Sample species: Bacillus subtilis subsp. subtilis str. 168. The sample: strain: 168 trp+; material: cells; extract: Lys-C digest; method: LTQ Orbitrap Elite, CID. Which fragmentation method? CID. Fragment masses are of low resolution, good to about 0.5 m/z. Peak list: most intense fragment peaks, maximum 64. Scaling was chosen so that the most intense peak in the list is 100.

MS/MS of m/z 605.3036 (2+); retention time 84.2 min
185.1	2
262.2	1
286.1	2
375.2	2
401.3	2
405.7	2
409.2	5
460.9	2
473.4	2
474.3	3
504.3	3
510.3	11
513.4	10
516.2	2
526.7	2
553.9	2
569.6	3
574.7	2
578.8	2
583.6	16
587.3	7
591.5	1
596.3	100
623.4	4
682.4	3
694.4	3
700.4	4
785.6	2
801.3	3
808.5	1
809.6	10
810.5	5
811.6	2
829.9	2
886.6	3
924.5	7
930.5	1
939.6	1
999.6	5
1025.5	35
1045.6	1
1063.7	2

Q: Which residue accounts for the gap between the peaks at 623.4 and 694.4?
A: A residue mass of 71.0, that of alanine (A), matches the observed gap of 71.0.

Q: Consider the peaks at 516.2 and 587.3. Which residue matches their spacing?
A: The match is alanine (A): gap 71.1, residue mass 71.0.

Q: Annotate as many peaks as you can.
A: y3 +FDK 409.2 | y4 +T 510.3 | y5 +L 623.4 | y6 +A 694.4 | y7 +D 809.6 | y8 +D 924.5 | y9 +T 1025.5 | y9++ 513.4 | b2 +AL 185.1 | b5 +TDD 516.2 | b6 +A 587.3 | b7 +L 700.4 | b8 +T 801.3 | y9-H2O++ 504.3 | b7-H2O 682.4 | b9-H2O 930.5 | parent-H2O++ 596.3 | y7 isotope 810.5

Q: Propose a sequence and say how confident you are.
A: {"ALTDDALTFDK": "99%"}

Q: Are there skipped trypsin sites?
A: No missed cleavages.